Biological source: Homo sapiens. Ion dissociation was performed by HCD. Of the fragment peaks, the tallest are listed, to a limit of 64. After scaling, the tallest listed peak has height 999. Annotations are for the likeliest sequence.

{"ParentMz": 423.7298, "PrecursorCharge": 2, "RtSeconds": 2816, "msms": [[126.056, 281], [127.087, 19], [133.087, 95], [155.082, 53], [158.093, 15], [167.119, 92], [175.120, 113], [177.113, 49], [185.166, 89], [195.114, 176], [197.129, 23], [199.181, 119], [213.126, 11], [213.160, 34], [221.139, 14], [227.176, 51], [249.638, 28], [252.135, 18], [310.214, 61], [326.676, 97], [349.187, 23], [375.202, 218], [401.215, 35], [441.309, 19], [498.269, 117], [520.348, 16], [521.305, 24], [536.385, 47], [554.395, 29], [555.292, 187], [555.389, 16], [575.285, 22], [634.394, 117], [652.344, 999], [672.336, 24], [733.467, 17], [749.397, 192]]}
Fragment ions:
- 175.120: y1 +R
- 401.215: y3 +PE
- 498.269: y4 +P
- 249.638: y4++
- 555.292: y5 +G
- 652.344: y6 +P
- 326.676: y6++
- 749.397: y7 +P
- 375.202: y7++
- 195.114: b2 +PP
- 349.187: b4 +PG
- 672.336: b7 +PPE
- 158.093: y1-NH3
- 167.119: a2
- 127.087: PG-CO internal
- 155.082: PG internal
- 252.135: PPG internal
- 575.285: PPGPPE internal
Peptide call: PPPGPPER
Chance of being right: 99%
Mods: none | Formula: C38H59N11O11 | Error: +6.5 ppm | Intensity explained: 69% | Bond coverage: 6 of 7 | Source protein: FK506-binding protein-like (FKBPL, Q9UIM3) | Protein positions: 244-251 | Observed mass: 845.445 Da | Residues whose order the peaks leave open: P6-E7